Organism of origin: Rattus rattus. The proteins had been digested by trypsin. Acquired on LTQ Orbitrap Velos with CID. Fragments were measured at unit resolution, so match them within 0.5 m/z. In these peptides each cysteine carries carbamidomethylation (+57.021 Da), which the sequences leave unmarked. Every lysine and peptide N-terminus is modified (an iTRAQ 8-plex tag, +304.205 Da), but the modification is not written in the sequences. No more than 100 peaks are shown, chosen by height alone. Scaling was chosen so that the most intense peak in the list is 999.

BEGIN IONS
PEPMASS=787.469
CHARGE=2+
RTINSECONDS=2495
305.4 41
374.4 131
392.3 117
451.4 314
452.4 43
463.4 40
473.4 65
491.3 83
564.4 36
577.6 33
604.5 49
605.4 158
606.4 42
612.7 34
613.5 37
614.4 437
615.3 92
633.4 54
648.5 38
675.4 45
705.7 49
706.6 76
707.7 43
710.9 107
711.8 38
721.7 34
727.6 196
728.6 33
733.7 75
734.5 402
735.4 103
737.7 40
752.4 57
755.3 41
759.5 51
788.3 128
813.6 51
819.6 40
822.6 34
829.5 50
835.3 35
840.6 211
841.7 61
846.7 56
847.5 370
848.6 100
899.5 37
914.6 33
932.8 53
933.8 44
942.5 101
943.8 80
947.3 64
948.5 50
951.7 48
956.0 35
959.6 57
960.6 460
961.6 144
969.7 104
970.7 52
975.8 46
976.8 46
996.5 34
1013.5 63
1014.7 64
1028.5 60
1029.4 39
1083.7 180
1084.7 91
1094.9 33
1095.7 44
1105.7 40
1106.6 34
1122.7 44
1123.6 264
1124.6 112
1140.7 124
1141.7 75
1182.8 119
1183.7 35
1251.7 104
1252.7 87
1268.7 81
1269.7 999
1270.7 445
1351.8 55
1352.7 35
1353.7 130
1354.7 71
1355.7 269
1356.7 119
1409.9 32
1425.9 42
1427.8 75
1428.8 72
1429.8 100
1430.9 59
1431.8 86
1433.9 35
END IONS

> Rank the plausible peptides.
#1 SVNELIYK [confident, 99%]

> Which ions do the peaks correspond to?
392.3 b(1), 451.4 y(1), 452.4 y(1) 13C, 463.4 a(2), 473.4 b(2)-H2O, 491.3 b(2), 605.4 b(3), 606.4 b(3) 13C, 614.4 y(2), 615.3 y(2) 13C, 727.6 y(3), 728.6 y(3) 13C, 734.5 b(4), 735.4 b(4) 13C, 822.6 y(4)-H2O, 829.5 b(5)-H2O, 840.6 y(4), 841.7 y(4) 13C, 847.5 b(5), 848.6 b(5) 13C, 942.5 b(6)-H2O, 951.7 y(5)-H2O, 960.6 b(6), 961.6 b(6) 13C, 969.7 y(5), 970.7 y(5) 13C, 1083.7 y(6), 1084.7 y(6) 13C, 1095.7 a(7), 1105.7 b(7)-H2O, 1123.6 b(7), 1124.6 b(7) 13C, 1182.8 y(7), 1183.7 y(7) 13C

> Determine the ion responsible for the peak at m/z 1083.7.
m/z 1083.7 is assigned as y(6), that is, the last 6 residues (NELIYK), charge 1+.